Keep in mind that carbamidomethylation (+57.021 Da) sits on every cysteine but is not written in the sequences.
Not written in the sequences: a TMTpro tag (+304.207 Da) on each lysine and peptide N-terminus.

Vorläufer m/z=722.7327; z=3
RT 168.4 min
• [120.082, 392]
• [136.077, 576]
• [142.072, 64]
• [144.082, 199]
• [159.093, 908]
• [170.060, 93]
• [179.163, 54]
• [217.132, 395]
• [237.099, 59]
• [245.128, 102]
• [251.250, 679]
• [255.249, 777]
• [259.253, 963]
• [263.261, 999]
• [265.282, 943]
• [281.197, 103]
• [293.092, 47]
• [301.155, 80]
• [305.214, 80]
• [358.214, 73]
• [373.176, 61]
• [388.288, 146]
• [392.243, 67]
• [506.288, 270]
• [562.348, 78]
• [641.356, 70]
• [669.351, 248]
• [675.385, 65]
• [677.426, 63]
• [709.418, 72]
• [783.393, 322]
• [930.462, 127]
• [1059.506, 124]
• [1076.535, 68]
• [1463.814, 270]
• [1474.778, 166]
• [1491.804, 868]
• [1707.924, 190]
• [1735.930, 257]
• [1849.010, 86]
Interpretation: FDDTFEKNLSSVR (prob. 0.90)
Elemental formula: C84[13C]14H154N20[15N]4O30
Monoisotopic mass: 2165.1614 Da
Mass error: +6.9 ppm
Intensity explained: 21%
Bond coverage: 4 of 12
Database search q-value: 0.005
Neutral mass: 2165.176 Da
Peak labels: 120.082 [imm F], 675.385 [y6], 783.393 [b4], 930.462 [b5], 1059.506 [b6], 1463.814 [a7], 1474.778 [b7-17], 1491.804 [b7]

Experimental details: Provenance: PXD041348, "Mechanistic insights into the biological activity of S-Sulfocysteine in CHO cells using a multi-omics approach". The biological source of the sample is Cricetulus griseus. Sample details: run type: fraction series; strain: CHO-K1 GS; material: cells; extract: tryptic peptides, high pH reversed-phase fraction; fraction: fraction 4. Digest: trypsin. The instrument used was timsTOF Pro.